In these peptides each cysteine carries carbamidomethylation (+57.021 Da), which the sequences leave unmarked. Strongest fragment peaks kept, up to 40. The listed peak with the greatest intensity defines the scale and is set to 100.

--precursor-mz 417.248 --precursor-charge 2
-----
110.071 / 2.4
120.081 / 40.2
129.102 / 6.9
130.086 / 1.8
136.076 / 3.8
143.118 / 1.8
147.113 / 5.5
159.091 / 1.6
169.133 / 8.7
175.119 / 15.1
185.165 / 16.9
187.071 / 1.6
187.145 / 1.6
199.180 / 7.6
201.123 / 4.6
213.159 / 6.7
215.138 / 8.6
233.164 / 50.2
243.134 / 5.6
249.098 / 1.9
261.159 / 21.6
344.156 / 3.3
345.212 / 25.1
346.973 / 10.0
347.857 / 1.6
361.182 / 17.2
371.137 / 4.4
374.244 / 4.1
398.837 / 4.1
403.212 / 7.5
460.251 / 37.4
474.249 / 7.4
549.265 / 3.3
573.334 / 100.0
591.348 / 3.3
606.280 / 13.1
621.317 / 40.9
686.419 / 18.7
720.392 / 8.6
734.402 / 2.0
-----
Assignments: 175.119 y1 +R; 361.182 y3 +GE; 460.251 y4 +V; 573.334 y5 +L; 686.419 y6 +L; 261.159 b2 +FL; 374.244 b3 +L; 344.156 y3-NH3; 233.164 a2; 185.165 internal LV-CO; 187.071 internal GE; 213.159 internal LV; 120.081 imm. F
Ranking:
1) FLLVGER (confidence 0.75)

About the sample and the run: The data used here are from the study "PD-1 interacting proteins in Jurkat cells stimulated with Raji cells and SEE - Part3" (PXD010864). Origin (species): Homo sapiens. Recorded for this sample: strain: Jurkat T cells with Raji B cells; material: cell lysate; extract: Strep-Tactin affinity purification of PD-1 complexes. Proteins were digested with trypsin. Mass spectrometer used: Orbitrap Fusion Lumos. The peak lists were processed by MaxQuant, which moves fragments of known charge to their 1+ m/z.